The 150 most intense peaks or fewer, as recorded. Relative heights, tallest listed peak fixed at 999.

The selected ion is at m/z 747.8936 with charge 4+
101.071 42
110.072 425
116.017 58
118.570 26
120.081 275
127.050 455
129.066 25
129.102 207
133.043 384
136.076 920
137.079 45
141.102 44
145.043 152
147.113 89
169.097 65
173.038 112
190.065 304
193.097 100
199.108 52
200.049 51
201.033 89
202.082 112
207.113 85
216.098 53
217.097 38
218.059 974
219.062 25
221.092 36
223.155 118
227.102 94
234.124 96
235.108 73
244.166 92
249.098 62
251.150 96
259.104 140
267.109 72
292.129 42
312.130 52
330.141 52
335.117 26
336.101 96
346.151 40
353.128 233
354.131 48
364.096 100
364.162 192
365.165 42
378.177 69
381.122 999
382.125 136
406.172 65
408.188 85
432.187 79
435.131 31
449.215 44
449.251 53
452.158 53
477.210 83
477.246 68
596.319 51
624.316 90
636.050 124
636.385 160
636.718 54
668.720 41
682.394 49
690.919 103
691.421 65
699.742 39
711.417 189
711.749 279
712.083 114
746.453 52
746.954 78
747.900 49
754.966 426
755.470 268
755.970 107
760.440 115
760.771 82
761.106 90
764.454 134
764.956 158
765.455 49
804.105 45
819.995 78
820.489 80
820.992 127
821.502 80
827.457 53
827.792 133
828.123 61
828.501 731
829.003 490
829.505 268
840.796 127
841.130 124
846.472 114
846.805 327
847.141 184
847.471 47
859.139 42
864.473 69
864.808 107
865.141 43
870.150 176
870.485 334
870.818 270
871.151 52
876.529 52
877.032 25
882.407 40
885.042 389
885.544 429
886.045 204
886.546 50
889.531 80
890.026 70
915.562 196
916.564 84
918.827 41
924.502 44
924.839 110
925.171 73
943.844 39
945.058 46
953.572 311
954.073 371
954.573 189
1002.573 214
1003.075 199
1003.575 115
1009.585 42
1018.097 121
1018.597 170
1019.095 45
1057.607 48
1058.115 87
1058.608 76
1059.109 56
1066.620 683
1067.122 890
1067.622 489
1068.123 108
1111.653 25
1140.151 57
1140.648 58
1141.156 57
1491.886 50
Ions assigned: 147.113 y1, 915.562 y8, 754.966 y14++, 828.501 y15++, 885.042 y16++, 953.572 y17++, 636.050 y17+++, 1018.097 y18++, 1066.620 y19++, 711.417 y19+++, 1140.151 y20++, 760.440 y20+++, 827.457 y22+++, 846.472 y23+++, 870.150 y24+++, 924.502 y25+++, 218.059 b2, 381.122 b3, 452.158 b4, 129.102 y1-H2O, 1111.653 y10-NH3, 819.995 y15-NH3++, 876.529 y16-NH3++, 945.058 y17-NH3++, 1009.585 y18-NH3++, 1057.607 y19-H2O++, 1058.115 y19-NH3++, 200.049 b2-H2O, 133.043 a1, 190.065 a2, 353.128 a3, 101.071 int(AG-CO), 129.066 int(AG), 141.102 int(PA-CO), 169.097 int(PA), 193.097 int(GY-CO), 199.108 int(PE-CO), 202.082 int(SN), 207.113 int(YA-CO), 216.098 int(AGS), 221.092 int(GY), 223.155 int(HI-CO), 227.102 int(PE), 235.108 int(YA), 249.098 int(EH-H2O), 251.150 int(HI), 259.104 int(GSN), 267.109 int(EH), 292.129 int(GYA), 330.141 int(AGSN), 346.151 int(PEH-H2O), 364.162 int(PEH), 406.172 int(GSNF), 477.246 int(PEHI), 624.316 int(PEHIF), 110.072 immonium H, 120.081 immonium F, 136.076 immonium Y, 137.079 immonium Y M+1, 219.062 b2 M+1, 354.131 a3 M+1, 365.165 int(PEH) M+1, 382.125 b3 M+1, 636.385 y17+++ M+1, 636.718 y17+++ M+2, 711.749 y19+++ M+1, 712.083 y19+++ M+2, 755.470 y14++ M+1, 755.970 y14++ M+2, 760.771 y20+++ M+1, 761.106 y20+++ M+2, 827.792 y22+++ M+1, 828.123 y22+++ M+2, 829.003 y15++ M+1, 829.505 y15++ M+2, 846.805 y23+++ M+1, 847.141 y23+++ M+2, 847.471 y23+++ M+3, 870.485 y24+++ M+1, 870.818 y24+++ M+2, 871.151 y24+++ M+3, 877.032 y16-NH3++ M+1, 885.544 y16++ M+1, 886.045 y16++ M+2, 886.546 y16++ M+3, 916.564 y8 M+1, 924.839 y25+++ M+1, 925.171 y25+++ M+2, 954.073 y17++ M+1, 954.573 y17++ M+2, 1018.597 y18++ M+1, 1019.095 y18++ M+2, 1058.608 y19-NH3++ M+1, 1059.109 y19-NH3++ M+2, 1067.122 y19++ M+1, 1067.622 y19++ M+2, 1068.123 y19++ M+3, 1140.648 y20++ M+1, 1141.156 y20++ M+2
Top candidate: C[Carbamidomethyl]GYAGSNFPEHIFPALVGRPIIRSTTK
Estimated confidence: 99%
PTMs: carbamidomethylation on C1 | Molecular formula: C135H210N38O37S | Calculated mass: 2987.5440 Da | Error: +0.4 ppm | Explained intensity: 80% | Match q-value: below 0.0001

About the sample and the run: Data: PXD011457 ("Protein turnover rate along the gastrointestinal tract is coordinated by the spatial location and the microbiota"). Sampled organism(s): Mus musculus. Recorded for this sample: fraction: SAX fraction pH 3. Digestion protease: trypsin. Fragmentation type: HCD.